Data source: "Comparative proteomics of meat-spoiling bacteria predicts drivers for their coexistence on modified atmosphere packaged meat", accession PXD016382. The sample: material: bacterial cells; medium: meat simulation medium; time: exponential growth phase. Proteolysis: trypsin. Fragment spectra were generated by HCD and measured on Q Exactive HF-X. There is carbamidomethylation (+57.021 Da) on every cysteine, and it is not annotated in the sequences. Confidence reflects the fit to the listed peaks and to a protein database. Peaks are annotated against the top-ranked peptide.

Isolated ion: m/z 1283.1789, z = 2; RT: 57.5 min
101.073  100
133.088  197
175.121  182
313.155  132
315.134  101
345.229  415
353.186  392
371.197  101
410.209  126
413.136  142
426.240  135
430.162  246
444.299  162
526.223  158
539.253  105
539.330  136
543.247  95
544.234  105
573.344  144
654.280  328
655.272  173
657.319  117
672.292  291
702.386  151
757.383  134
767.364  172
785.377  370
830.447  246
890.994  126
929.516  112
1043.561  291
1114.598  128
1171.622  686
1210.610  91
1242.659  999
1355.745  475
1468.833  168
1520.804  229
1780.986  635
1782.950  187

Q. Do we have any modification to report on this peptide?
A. No modifications to list.

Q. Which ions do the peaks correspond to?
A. y1 (175.121), y3 (345.229), y4 (444.299), y5 (573.344), y6 (702.386), y7 (830.447), y8 (929.516), y9 (1043.561), y10 (1114.598), y11 (1171.622), y12 (1242.659), y13 (1355.745), y14 (1468.833), y17 (1780.986), y17++ (890.994), b3 (371.197), b6 (672.292), b7 (785.377), b11 (1210.610), b3-H2O (353.186), b4-H2O (410.209), b5-H2O (539.253), b6-H2O (654.280), b6-NH3 (655.272), b7-H2O (767.364), a7 (757.383), int(PNT) (313.155), int(QGE) (315.134), int(LPNT) (426.240), int(QGED) (430.162), imm(Q) (101.073)

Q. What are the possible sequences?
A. ELQGEDLPNTLIAGANVQEEVGLR
Est. probability: 99%
Not ruled out: none close

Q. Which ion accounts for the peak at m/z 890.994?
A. m/z 890.994 = y17++; the last 17 residues (PNTLIAGANVQEEVGLR), charge 2+.

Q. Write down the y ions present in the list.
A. y1, y3, y4, y5, y6, y7, y8, y9, y10, y11, y12, y13, y14 and y17.

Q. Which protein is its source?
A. Glutamyl aminopeptidase (pepA, A0AAW8R9U3, Carnobacterium divergens), residues 196 to 219.

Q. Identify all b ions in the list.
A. b3, b6, b7 and b11.